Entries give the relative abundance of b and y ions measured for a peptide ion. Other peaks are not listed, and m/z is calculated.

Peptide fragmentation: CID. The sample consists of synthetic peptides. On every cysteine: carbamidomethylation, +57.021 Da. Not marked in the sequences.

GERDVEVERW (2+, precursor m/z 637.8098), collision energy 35
[343.172, 3] <b3>
[361.198, 13] <y2>
[458.199, 10] <b4>
[490.241, 3] <y3>
[535.765, 21] <b9(2+)>
[544.778, 100] <y8(2+)>
[557.268, 2] <b5>
[589.309, 12] <y4>
[609.299, 2] <y9(2+)>
[686.310, 12] <b6>
[718.352, 5] <y5>
[785.379, 5] <b7>
[817.420, 10] <y6>
[914.421, 14] <b8>
[932.447, 7] <y7>

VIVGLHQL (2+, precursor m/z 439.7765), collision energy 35
[213.160, 39] <b2>
[312.228, 9] <b3>
[333.700, 15] <y6(2+)>
[369.250, 2] <b4>
[374.229, 5] <b7(2+)>
[390.242, 3] <y7(2+)>
[397.219, 6] <y3>
[482.334, 3] <b5>
[510.303, 4] <y4>
[567.325, 26] <y5>
[619.393, 1] <b6>
[666.393, 100] <y6>
[747.451, 2] <b7>

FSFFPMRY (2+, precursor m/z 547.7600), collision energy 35
[182.081, 18] <y1>
[235.108, 12] <b2>
[283.641, 3] <y4(2+)>
[338.182, 4] <y2>
[357.176, 2] <y5(2+)>
[382.176, 15] <b3>
[430.710, 10] <y6(2+)>
[457.223, 43] <b7(2+)>
[469.223, 7] <y3>
[474.226, 19] <y7(2+)>
[529.245, 56] <b4>
[566.276, 100] <y4>
[626.297, 2] <b5>
[713.344, 41] <y5>
[757.338, 2] <b6>
[860.412, 35] <y6>
[913.439, 16] <b7>
[947.444, 3] <y7>

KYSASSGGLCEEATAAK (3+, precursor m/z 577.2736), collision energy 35
[218.150, 10] <y2>
[289.187, 19] <y3>
[292.166, 4] <b2>
[295.661, 1] <y6(2+)>
[360.182, 7] <y7(2+)>
[369.674, 5] <b8(2+)>
[379.198, 3] <b3>
[390.235, 33] <y4>
[426.217, 32] <b9(2+)>
[440.197, 100] <y8(2+)>
[450.235, 9] <b4>
[461.272, 34] <y5>
[496.740, 26] <y9(2+)>
[506.232, 50] <b10(2+)>
[525.250, 15] <y10(2+)>
[537.267, 11] <b5>
[553.761, 19] <y11(2+)>
[570.753, 20] <b11(2+)>
[590.314, 42] <y6>
[597.277, 7] <y12(2+)>
[624.299, 7] <b6>
[635.274, 28] <b12(2+)>
[640.793, 6] <y13(2+)>
[670.793, 15] <b13(2+)>
[676.312, 2] <y14(2+)>
[681.320, 4] <b7>
[719.357, 92] <y7>
[721.317, 19] <b14(2+)>
[738.342, 45] <b8>
[756.835, 14] <b15(2+)>
[792.354, 48] <b16(2+)>
[801.359, 4] <y16(2+)>
[851.426, 58] <b9>
[879.388, 84] <y8>
[992.472, 2] <y9>
[1011.456, 9] <b10>
[1049.493, 1] <y10>
[1140.499, 2] <b11>

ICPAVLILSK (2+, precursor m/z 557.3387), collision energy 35
[274.122, 33] <b2>
[347.229, 1] <y3>
[420.781, 5] <y8(2+)>
[460.313, 2] <y4>
[500.797, 11] <y9(2+)>
[541.280, 4] <b5>
[573.397, 2] <y5>
[743.503, 1] <y7>
[767.448, 1] <b7>
[840.555, 100] <y8>
[967.565, 1] <b9>